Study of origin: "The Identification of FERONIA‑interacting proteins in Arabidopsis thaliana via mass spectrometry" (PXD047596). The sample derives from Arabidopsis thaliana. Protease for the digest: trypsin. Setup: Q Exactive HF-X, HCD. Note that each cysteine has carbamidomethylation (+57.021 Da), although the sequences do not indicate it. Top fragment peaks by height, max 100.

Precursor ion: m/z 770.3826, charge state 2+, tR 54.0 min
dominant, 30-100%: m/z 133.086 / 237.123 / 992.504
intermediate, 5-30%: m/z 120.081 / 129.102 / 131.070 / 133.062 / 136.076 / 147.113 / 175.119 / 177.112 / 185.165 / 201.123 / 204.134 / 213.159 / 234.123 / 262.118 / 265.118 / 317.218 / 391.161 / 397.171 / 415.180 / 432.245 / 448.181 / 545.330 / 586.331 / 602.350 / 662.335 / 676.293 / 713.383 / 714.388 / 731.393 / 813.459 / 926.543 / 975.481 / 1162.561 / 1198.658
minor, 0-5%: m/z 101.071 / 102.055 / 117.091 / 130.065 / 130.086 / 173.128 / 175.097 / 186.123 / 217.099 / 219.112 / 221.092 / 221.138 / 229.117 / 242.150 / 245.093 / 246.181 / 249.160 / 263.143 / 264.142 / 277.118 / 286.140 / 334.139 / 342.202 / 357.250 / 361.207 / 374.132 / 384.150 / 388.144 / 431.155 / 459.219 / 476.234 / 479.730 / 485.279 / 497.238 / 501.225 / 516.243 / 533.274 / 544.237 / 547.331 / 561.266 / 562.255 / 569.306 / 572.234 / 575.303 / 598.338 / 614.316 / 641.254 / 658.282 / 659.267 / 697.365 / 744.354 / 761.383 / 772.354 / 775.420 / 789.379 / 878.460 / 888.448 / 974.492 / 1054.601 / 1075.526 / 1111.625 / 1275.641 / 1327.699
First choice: TYISGDQLSVDDVK
Estimated confidence: high
PTMs: none
Chemical formula: C66H106N16O26
Theoretical neutral mass: 1538.7464 Da
Matched intensity: 17%
Cleavages seen: 10 of 13
Precursor neutral mass: 1538.751 Da
Residues the ladder does not order: T1-Y2, G5-Q7
Peak labels: y1 147.113 | y2 246.181 | y3 361.207 | y4 476.234 | y5 575.303 | y6 662.335 | y7 775.420 | y10 1075.526 | y11 1162.561 | y12 1275.641 | b2 265.118 | y1-H2O 129.102 | y1-NH3 130.086 | a2 237.123 | imm Q 101.071 | imm Y 136.076